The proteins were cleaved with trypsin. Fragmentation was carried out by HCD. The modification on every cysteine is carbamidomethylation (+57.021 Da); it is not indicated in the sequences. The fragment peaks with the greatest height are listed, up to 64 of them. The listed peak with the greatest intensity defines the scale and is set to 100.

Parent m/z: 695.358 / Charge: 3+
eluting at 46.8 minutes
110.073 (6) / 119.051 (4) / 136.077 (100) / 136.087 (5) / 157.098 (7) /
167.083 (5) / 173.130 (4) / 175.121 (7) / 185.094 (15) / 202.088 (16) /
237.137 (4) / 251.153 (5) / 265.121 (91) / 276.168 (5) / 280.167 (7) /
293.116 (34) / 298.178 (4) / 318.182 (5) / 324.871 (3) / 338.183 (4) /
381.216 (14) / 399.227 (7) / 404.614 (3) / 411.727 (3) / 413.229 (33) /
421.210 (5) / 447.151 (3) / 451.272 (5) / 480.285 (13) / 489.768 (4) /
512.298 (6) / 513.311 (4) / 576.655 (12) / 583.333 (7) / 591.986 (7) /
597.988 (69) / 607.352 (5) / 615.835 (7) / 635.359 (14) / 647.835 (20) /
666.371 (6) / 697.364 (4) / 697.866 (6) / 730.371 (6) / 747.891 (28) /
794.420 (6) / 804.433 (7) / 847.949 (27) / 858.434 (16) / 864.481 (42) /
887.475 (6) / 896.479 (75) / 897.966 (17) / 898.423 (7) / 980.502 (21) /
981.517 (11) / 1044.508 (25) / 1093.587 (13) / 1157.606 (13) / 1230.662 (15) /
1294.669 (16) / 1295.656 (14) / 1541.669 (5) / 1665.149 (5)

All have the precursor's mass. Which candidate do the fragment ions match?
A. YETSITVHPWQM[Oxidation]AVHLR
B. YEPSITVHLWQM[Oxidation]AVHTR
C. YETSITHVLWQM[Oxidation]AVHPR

B, which is YEPSITVHLWQM[Oxidation]AVHTR.

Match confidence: high, 99%
Explained peaks: y1 at 175.121, y2 at 276.168, y3 at 413.229, y4 at 512.298, y5 at 583.333, y6 at 730.371, y7 at 858.434, y8 at 1044.508, y9 at 1157.606, y10 at 1294.669, y10(2+) at 647.835, y11(2+) at 697.364, y12(2+) at 747.891, y13(2+) at 804.433, y14(2+) at 847.949, y15(2+) at 896.479, y15(3+) at 597.988, b2 at 293.116, y6-CH4SO at 666.371, y7-NH3(2+) at 421.210, y10-CH4SO at 1230.662, y10-CH4SO(2+) at 615.835, y15-CH4SO(2+) at 864.481, y15-H2O(2+) at 887.475, a2 at 265.121, int. PS-CO at 157.098, int. PS-H2O at 167.083, int. PS at 185.094, int. VH at 237.137, int. HL at 251.153, int. PSI-H2O at 280.167, int. PSI at 298.178, int. TVH at 338.183, int. PSIT at 399.227, int. ITVH at 451.272, int. PSITVH at 635.359, immonium H at 110.073, immonium Y at 136.077, y11(2+) iso1 at 697.866